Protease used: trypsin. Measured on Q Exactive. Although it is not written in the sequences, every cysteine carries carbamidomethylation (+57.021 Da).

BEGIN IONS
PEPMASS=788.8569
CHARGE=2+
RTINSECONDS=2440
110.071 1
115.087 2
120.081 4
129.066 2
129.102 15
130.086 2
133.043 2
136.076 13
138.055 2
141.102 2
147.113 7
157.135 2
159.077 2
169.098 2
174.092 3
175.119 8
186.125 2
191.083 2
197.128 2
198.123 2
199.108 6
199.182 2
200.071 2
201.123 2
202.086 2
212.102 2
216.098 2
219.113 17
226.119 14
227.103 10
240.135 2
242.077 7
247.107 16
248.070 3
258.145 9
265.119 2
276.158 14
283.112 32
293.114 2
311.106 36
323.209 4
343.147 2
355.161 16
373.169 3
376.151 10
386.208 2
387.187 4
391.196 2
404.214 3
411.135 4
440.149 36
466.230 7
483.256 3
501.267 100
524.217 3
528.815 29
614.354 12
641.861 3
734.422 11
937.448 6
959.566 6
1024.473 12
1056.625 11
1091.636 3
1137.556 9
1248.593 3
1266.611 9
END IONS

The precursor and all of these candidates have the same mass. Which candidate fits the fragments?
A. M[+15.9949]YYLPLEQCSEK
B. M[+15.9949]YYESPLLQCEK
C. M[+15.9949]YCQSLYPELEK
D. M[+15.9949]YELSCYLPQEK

Which one? D, M[+15.9949]YELSCYLPQEK. How many b and y ions match? 4 for A, 4 for B, 4 for C and 11 for D.

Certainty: 0.99
Fragment annotation:
  147.113 y(1)
  276.158 y(2)
  404.214 y(3)
  501.267 y(4)
  614.354 y(5)
  937.448 y(7)
  1024.473 y(8)
  1137.556 y(9)
  1266.611 y(10)
  311.106 b(2)
  440.149 b(3)
  129.102 y(1)-H2O
  130.086 y(1)-NH3
  258.145 y(2)-H2O
  386.208 y(3)-H2O
  387.187 y(3)-NH3
  483.256 y(4)-H2O
  1248.593 y(10)-H2O
  247.107 b(2)-CH4SO
  376.151 b(3)-CH4SO
  283.112 a(2)
  198.123 internal PQ-CO
  201.123 internal LS
  226.119 internal PQ
  248.070 internal SC
  265.119 internal YE-CO
  293.114 internal YE
  355.161 internal PQE
  411.135 internal SCY
  524.217 internal LSCY
  133.043 immonium C(cam)
  136.076 immonium Y